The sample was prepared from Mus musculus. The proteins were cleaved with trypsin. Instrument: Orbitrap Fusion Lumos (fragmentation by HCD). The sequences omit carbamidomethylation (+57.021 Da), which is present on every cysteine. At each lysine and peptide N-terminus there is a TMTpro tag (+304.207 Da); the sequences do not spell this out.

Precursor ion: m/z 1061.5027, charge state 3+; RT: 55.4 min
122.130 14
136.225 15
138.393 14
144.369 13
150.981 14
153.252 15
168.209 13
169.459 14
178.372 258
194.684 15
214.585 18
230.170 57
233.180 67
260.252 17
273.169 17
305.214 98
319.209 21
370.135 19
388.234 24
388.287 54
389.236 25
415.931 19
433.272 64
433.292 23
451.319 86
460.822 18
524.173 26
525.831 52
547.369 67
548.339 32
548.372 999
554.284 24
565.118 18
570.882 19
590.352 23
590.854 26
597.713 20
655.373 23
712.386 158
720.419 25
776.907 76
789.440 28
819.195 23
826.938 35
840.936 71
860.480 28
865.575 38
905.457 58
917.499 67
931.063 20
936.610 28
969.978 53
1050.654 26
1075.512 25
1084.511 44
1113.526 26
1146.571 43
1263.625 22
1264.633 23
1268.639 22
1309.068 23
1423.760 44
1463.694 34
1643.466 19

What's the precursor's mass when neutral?
3181.486 Da, from (m/z − 1.00728) × 3.

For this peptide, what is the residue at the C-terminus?
Lysine, written K.

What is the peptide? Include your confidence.
- QKANEEDEQEEGGDGAS(+79.97)GDPK	almost certain

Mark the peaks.
548.37: y2, 712.39: b7(2+), 305.21: whole tag, 451.32: y1, 776.91: b8(2+), 840.94: b9(2+), 917.50: y7-H3PO4, 433.27: b1, 905.46: b10(2+), 969.98: b11(2+), 525.83: b4(2+), 1423.76: b7, 1084.51: b14(2+), 1146.57: y10-H3PO4, 865.58: b2, 936.61: b3, 789.44: y5-H3PO4, 860.48: y6-H3PO4, 1050.65: b4, 590.85: b5(2+) M+1, 1075.51: b14-H2O(2+), 720.42: y4, 433.29: b2(2+), 590.35: b5(2+), 1309.07: b19-H2O(2+)

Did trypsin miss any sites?
Uncut after K2; total 1.

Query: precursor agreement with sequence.
Taking 1061.5029 as the calculated m/z, the error equals -0.2 ppm.